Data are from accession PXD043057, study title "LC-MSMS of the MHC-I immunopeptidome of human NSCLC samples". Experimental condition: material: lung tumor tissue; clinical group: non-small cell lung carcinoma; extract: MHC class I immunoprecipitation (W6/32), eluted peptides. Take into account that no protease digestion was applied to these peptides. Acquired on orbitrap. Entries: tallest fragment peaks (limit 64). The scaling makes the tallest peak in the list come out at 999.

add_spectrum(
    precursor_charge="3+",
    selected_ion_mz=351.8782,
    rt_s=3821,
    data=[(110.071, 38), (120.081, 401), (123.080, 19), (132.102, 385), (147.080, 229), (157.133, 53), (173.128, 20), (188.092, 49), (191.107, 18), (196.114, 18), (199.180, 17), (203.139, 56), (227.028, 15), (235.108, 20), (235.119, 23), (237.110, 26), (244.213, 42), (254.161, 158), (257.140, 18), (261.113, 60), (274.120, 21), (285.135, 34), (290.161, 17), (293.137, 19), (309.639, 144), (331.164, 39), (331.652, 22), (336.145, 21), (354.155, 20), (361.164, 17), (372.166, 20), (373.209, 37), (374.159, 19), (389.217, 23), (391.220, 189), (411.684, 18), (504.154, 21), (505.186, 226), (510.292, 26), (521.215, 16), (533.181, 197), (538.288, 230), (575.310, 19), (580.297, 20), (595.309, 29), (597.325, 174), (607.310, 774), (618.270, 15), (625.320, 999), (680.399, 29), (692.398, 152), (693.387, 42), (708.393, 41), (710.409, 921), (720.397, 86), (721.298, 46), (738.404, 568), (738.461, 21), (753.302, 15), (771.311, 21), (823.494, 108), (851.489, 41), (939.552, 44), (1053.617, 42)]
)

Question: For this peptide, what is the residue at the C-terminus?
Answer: Leucine or isoleucine, i.e. L/I.

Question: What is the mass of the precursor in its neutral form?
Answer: M = (m/z − 1.00728) × 3 = 1052.613 Da.

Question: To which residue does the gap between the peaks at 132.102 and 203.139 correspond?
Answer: Observed difference: 71.037. Matching residue: alanine (A). Residue mass: 71.037.

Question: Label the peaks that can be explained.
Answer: 110.071 -> immonium H | 120.081 -> immonium F | 132.102 -> y1 | 196.114 -> b3^2 | 203.139 -> y2 | 235.108 -> internal FS | 235.119 -> internal PH | 254.161 -> b2 | 257.140 -> internal HF-CO | 285.135 -> internal HF | 354.155 -> internal HFS-H2O | 372.166 -> internal HFS | 373.209 -> b3-H2O | 391.220 -> b3 | 510.292 -> a4 | 538.288 -> b4 | 597.325 -> a5 | 607.310 -> b5-H2O | 625.320 -> b5 | 710.409 -> a6 | 720.397 -> b6-H2O | 738.404 -> b6 | 823.494 -> a7 | 851.489 -> b7 | 1053.617 -> precursor

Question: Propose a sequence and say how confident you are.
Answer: RPHFSIIAI
Conf.: firm, 99%

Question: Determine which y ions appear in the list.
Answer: y1 and y2.

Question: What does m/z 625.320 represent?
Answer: m/z 625.320 is identified as b5, representing the first 5 residues (RPHFS), charge 1+.